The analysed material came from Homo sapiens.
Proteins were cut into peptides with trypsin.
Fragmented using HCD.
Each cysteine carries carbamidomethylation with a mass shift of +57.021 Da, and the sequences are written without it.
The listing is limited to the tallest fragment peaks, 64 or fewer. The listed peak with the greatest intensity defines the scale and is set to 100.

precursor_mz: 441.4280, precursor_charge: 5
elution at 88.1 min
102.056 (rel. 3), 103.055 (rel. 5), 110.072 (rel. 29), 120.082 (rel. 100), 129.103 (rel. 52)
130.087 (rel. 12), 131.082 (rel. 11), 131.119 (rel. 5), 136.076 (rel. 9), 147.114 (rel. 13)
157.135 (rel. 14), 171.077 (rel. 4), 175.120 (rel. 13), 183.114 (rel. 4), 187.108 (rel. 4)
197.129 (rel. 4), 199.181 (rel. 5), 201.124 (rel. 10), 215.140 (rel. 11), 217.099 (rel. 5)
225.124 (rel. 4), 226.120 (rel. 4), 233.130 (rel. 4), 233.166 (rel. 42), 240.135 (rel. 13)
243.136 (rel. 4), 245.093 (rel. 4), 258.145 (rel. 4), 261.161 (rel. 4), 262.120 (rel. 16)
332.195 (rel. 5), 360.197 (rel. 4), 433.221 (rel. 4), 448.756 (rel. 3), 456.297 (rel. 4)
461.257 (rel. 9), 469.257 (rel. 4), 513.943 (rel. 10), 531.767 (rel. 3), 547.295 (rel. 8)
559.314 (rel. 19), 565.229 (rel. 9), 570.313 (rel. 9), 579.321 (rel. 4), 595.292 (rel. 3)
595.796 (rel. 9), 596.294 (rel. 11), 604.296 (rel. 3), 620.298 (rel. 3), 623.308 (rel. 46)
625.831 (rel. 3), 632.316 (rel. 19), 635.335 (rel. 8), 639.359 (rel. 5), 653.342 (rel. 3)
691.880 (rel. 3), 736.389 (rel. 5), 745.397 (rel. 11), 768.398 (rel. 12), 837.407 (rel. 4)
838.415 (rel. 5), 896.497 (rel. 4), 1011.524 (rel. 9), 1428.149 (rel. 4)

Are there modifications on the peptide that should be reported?
Yes, it has deamidation on N12.

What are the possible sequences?
FNTSDVSAIEKN(deam)KEGLHNAK
ID confidence: near certain

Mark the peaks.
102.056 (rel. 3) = immonium E, 103.055 (rel. 5) = n/a, 110.072 (rel. 29) = immonium H, 120.082 (rel. 100) = immonium F, 129.103 (rel. 52) = y1-18
130.087 (rel. 12) = y1-17, 131.082 (rel. 11) = n/a, 131.119 (rel. 5) = n/a, 136.076 (rel. 9) = n/a, 147.114 (rel. 13) = y1
157.135 (rel. 14) = n/a, 171.077 (rel. 4) = n/a, 175.120 (rel. 13) = n/a, 183.114 (rel. 4) = n/a, 187.108 (rel. 4) = n/a
197.129 (rel. 4) = n/a, 199.181 (rel. 5) = n/a, 201.124 (rel. 10) = y2-17, 215.140 (rel. 11) = n/a, 217.099 (rel. 5) = n/a
225.124 (rel. 4) = n/a, 226.120 (rel. 4) = n/a, 233.130 (rel. 4) = n/a, 233.166 (rel. 42) = n/a, 240.135 (rel. 13) = internal VSA-18
243.136 (rel. 4) = n/a, 245.093 (rel. 4) = b2-17, 258.145 (rel. 4) = internal VSA, 261.161 (rel. 4) = n/a, 262.120 (rel. 16) = b2
332.195 (rel. 5) = y3, 360.197 (rel. 4) = n/a, 433.221 (rel. 4) = n/a, 448.756 (rel. 3) = y8^2+, 456.297 (rel. 4) = n/a
461.257 (rel. 9) = y12^3+, 469.257 (rel. 4) = y4, 513.943 (rel. 10) = y14^3+, 531.767 (rel. 3) = n/a, 547.295 (rel. 8) = n/a
559.314 (rel. 19) = n/a, 565.229 (rel. 9) = b5, 570.313 (rel. 9) = y10^2+, 579.321 (rel. 4) = n/a, 595.292 (rel. 3) = n/a
595.796 (rel. 9) = n/a, 596.294 (rel. 11) = n/a, 604.296 (rel. 3) = n/a, 620.298 (rel. 3) = n/a, 623.308 (rel. 46) = n/a
625.831 (rel. 3) = y11-18^2+, 632.316 (rel. 19) = n/a, 635.335 (rel. 8) = n/a, 639.359 (rel. 5) = y6, 653.342 (rel. 3) = n/a
691.880 (rel. 3) = n/a, 736.389 (rel. 5) = n/a, 745.397 (rel. 11) = n/a, 768.398 (rel. 12) = y7, 837.407 (rel. 4) = n/a
838.415 (rel. 5) = n/a, 896.497 (rel. 4) = y8, 1011.524 (rel. 9) = y9, 1428.149 (rel. 4) = n/a

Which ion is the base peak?
The ion at m/z 120.082 is immonium F, corresponding to the immonium ion of phenylalanine.

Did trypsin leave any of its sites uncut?
Total missed: 2 (after K11 and K13).

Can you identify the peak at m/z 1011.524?
m/z 1011.524 is labelled y9, which refers to the last 9 residues (NKEGLHNAK), charge 1+.

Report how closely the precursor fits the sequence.
The m/z calculates to 441.4256, so the error is +5.4 ppm.